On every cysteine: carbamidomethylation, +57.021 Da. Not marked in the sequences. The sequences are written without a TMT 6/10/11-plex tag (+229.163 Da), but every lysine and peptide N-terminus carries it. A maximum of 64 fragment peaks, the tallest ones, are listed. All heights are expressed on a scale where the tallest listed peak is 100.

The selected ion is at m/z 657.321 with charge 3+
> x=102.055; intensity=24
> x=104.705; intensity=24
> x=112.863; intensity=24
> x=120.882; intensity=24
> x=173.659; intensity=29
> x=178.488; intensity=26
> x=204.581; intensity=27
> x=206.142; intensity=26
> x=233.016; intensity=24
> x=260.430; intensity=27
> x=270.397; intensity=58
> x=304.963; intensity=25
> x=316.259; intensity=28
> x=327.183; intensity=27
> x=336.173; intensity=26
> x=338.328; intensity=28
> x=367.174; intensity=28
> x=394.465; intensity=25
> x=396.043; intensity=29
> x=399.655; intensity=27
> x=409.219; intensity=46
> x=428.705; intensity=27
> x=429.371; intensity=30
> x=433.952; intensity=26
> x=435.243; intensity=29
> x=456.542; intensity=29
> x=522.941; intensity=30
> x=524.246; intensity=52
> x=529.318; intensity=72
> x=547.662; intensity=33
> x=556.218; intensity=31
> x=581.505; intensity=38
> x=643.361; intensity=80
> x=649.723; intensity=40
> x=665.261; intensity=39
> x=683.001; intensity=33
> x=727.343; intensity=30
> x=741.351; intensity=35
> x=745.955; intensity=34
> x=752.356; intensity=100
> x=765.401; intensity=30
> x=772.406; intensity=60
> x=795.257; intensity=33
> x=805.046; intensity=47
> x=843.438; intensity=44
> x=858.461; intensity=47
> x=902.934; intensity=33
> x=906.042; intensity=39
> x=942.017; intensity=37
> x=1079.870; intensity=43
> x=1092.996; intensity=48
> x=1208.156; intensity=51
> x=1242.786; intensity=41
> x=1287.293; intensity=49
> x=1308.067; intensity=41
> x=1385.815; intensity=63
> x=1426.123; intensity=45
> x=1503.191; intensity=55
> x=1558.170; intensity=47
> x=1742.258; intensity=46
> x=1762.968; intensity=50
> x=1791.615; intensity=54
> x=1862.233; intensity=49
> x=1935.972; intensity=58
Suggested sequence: AIDNEANNFIDDSFR
Confidence in the match: near certain
Modifications: only the fixed ones
Cleavages seen: 7 of 14
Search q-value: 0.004
Residues whose order the peaks leave open: A1-D3, N7-F9, I10-D11, S13-R15
Fragment assignments:
y3	409.219
y4	524.246
y6	752.356
b3	529.318
b4	643.361
b5	772.406
b6	843.438
imm E	102.055

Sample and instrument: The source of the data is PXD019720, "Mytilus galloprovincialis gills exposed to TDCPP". The sample under study is from Mytilus galloprovincialis. Conditions of this sample: run type: fraction series; material: gills; mixed conditions: control, solvent control (acetone) and TDCPP 10 µg/L at 7 and 28 days; extract: high pH reversed-phase peptide fraction; fraction: fraction 2. Proteolytic enzyme: trypsin. Instrument = LTQ Orbitrap Elite.